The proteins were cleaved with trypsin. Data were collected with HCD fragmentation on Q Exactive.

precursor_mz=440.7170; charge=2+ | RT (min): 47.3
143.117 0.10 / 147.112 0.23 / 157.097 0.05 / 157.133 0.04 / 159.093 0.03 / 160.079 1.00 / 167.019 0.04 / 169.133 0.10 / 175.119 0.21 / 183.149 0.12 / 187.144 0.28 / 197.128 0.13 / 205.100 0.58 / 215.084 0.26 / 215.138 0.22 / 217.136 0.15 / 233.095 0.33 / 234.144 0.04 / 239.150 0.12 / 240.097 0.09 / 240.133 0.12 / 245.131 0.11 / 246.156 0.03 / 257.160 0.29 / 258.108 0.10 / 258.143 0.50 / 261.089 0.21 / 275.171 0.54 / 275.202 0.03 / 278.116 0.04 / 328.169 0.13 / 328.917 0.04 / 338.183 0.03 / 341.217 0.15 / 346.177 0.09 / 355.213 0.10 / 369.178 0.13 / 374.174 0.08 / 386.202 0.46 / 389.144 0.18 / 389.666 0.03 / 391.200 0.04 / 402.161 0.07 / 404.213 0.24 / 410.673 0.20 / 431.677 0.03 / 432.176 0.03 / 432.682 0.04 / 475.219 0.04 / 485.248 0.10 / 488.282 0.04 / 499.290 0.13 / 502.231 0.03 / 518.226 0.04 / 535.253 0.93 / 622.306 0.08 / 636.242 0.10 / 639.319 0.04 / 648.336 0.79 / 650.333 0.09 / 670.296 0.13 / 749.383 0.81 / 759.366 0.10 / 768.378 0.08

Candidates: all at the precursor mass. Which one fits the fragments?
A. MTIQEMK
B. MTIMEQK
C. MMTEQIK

B. Count the b and y ions that match: 6 for A, 8 for B and 2 for C.

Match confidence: very high, 99%
Fragment assignments: 147.112: y1, 187.144: internal TI-CO, 197.128: internal TI-H2O, 205.100: a2, 215.084: b2-H2O, 215.138: internal TI, 217.136: internal IM-CO, 233.095: b2, 240.097: internal EQ-H2O, 245.131: internal IM, 257.160: y2-H2O, 258.108: internal EQ, 258.143: y2-NH3, 261.089: internal ME, 275.171: y2, 328.169: b3-H2O, 346.177: b3, 374.174: internal IME, 386.202: y3-H2O, 389.144: internal MEQ, 404.213: y3, 475.219: internal TIME, 502.231: internal IMEQ, 518.226: y4-NH3, 535.253: y4, 648.336: y5, 749.383: y6